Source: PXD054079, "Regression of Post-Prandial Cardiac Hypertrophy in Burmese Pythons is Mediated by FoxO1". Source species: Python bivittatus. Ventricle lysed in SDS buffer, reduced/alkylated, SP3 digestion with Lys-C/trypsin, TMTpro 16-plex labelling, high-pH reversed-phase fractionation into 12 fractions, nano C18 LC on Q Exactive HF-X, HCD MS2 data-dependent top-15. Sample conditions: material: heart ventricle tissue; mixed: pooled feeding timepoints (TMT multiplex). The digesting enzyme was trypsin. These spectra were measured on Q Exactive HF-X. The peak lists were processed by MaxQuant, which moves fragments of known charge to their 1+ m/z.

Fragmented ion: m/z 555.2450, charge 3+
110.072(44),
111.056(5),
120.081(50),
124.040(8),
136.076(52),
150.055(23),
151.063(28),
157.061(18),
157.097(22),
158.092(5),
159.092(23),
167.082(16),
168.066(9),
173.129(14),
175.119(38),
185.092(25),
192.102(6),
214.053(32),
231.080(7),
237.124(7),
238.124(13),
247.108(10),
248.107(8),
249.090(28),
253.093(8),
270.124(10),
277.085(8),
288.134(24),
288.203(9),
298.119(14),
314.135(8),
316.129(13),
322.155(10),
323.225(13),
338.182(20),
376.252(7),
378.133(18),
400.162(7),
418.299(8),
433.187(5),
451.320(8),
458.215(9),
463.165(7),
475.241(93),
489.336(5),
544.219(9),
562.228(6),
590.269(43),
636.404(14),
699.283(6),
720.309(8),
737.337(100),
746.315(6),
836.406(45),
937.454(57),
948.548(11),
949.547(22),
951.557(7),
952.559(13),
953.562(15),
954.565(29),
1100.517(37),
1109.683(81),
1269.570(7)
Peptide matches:
1. TM[+15.9949]EWYTVFDHYR 99%
Chemical formula: C77H102N18O22S
Monoisotopic mass: 1662.7137 Da
Precursor mass error: -0.3 ppm
Protein's organism: Python bivittatus
Annotation: 110.072 Imm-H, 120.081 Imm-F, 136.076 Imm-Y, 158.092 y1-NH3, 159.092 Imm-W, 175.119 y1, 185.092 b2-CH4SO, 231.080 b2-H2O, 238.124 y3^2, 249.090 b2, 253.093 int. DH, 277.085 int. M[+15.9949]E, 288.134 int. EW-CO, 298.119 int. EW-H2O, 314.135 b3-CH4SO, 316.129 int. EW, 338.182 y2, 378.133 b3, 400.162 int. FDH, 458.215 y3-NH3, 463.165 int. M[+15.9949]EW, 475.241 y3, 590.269 y4, 720.309 y5-NH3, 737.337 y5, 836.406 y6, 937.454 y7, 1100.517 y8, 1269.570 y9-NH3